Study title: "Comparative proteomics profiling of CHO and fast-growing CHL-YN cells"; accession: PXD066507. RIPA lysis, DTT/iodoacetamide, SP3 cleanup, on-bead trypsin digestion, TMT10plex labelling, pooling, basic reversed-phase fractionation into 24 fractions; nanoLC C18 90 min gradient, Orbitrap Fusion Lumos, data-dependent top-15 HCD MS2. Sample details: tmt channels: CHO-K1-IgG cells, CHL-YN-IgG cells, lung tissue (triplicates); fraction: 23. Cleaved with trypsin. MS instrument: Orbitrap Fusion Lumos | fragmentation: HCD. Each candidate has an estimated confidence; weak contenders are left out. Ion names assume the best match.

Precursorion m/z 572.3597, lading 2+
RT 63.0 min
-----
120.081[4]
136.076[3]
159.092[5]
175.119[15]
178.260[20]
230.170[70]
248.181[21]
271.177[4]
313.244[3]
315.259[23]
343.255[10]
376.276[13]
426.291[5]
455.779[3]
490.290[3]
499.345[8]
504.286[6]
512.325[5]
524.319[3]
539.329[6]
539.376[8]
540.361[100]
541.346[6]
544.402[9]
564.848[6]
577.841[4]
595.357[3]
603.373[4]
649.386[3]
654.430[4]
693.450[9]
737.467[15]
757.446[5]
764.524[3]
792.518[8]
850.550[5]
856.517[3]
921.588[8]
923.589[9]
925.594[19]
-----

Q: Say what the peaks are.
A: 175.119 (y1), 541.346 (y5), 271.177 (y5++), 654.430 (y6), 343.255 (b1), 490.290 (b2), 603.373 (b3), 757.446 (b5), 856.517 (b6), 524.319 (y5-NH3), 737.467 (y7-CH4SO), 426.291 (b2-CH4SO), 539.376 (b3-CH4SO), 693.450 (b5-CH4SO), 792.518 (b6-CH4SO), 315.259 (a1), 540.361 (prec-CH4SO++), 230.170 (intact tag)

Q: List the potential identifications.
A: (+229.16)-IM(+15.99)LPGVLR (prob. 0.99)

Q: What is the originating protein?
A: H/ACA ribonucleoprotein complex subunit DKC1 (H671_xg20198, A0A061HVP3), residues 325 to 332 (shared; other genes: 1).